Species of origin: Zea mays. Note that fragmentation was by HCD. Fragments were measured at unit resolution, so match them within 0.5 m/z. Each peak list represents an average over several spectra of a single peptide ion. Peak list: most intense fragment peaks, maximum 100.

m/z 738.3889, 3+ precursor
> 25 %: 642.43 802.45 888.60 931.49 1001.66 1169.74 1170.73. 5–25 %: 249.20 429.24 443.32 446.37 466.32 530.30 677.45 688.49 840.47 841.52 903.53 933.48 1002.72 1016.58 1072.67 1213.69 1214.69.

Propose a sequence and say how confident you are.
VHIEYC(+57.02)ELPAILSIEEAVK, probability 0.99

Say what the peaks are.
446.37  y4
688.49  y6 +IE
888.60  y8 +LS
1001.66  y9 +I
1072.67  y10 +A
1169.74  y11 +P
642.43  b5
802.45  b6 +C(+57.02)
931.49  b7 +E
466.32  b7²⁺
429.24  y4-NH3
903.53  a7
1016.58  a8
1002.72  y9+i
1170.73  y11+i

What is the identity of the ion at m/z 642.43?
The signal at m/z 642.43 corresponds to b5, namely the first 5 residues (VHIEY), charge 1+.